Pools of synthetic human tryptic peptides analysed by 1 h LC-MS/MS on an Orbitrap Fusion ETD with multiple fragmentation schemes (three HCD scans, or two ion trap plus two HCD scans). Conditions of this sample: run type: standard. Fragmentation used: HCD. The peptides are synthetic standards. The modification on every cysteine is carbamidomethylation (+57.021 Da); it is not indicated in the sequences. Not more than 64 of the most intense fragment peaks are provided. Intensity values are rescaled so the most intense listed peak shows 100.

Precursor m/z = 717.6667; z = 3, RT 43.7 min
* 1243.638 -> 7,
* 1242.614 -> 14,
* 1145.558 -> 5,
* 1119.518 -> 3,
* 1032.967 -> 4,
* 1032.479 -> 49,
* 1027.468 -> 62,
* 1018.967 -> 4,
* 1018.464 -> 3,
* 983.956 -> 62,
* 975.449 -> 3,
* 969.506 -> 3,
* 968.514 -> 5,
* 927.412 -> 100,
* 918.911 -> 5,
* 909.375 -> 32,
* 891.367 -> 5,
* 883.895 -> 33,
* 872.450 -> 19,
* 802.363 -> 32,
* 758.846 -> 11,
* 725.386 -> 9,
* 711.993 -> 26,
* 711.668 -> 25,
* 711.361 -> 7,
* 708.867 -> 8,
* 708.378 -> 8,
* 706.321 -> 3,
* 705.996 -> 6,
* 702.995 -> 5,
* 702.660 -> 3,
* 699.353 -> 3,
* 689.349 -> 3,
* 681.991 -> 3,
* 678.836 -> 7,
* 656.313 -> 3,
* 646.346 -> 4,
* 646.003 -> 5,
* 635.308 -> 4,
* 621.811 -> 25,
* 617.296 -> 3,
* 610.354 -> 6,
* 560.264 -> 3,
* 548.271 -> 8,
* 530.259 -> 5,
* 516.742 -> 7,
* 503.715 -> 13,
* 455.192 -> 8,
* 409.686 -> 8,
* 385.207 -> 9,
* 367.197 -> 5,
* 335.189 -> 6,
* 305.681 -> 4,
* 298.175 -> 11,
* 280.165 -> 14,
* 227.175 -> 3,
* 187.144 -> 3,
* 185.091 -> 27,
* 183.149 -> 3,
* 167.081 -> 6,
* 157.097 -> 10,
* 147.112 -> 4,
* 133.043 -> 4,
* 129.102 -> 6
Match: PSISYSCNPLCFDFKSTK (almost certain)
Calculated monoisotopic mass: 2149.9813 Da; Mass error: -1.4 ppm; Cleavages seen: 15 of 17
Ion assignments:
y1-18 129.102
immonium C(cam) 133.043
y1 147.112
a2 157.097
b2-18 167.081
b2 185.091
b3-18 280.165
b3 298.175
y5^2 305.681
y3 335.189
b4-18 367.197
b4 385.207
y8^2 516.742
b5-18 530.259
b5 548.271
y5 610.354
b6-18 617.296
y10^2 621.811
b6 635.308
y11^2 678.836
precursor-18^3 711.668
precursor-17^3 711.993
y6 725.386
y12^2 758.846
y13^2 802.363
y7 872.450
y14^2 883.895
b8-18 891.367
b8 909.375
y15^2 927.412
y16^2 983.956
y17-18^2 1018.464
y17-18^2 isotope 1018.967
y17^2 1027.468
y8 1032.479
b10 1119.518
y9 1145.558
y10 1242.614